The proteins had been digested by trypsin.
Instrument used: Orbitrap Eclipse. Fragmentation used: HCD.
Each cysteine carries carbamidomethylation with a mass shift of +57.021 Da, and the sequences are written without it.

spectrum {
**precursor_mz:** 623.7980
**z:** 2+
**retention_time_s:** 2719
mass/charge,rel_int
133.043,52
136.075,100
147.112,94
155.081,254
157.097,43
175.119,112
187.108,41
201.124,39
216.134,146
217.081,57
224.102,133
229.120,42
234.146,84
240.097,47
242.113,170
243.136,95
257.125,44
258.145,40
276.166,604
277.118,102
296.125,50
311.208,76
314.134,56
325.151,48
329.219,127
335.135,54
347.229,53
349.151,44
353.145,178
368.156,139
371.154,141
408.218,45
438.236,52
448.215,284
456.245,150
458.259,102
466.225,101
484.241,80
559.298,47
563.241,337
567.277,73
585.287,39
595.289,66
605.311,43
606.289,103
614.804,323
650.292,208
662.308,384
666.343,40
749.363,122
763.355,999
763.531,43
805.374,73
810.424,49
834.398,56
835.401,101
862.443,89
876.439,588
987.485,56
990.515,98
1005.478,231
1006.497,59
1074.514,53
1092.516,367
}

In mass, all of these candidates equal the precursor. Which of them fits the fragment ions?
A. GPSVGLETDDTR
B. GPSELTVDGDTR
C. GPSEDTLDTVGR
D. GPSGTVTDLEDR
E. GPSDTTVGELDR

Answer: B
Totals of matched b and y ions: 7 for A, 15 for B, 8 for C, 6 for D and 6 for E.

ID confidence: 0.99
Explained peaks:
155.081: b2
175.119: y1
201.124: internal TV
217.081: internal SE
224.102: b3-H2O
242.113: b3
276.166: y2
296.125: internal PSE-H2O
314.134: internal PSE
353.145: b4-H2O
371.154: b4
448.215: y4
456.245: a5
466.225: b5-H2O
484.241: b5
563.241: y5
567.277: b6-H2O
585.287: b6
595.289: y11++
662.308: y6
666.343: b7-H2O
763.355: y7
876.439: y8
1005.478: y9
1074.514: y10-H2O
1092.516: y10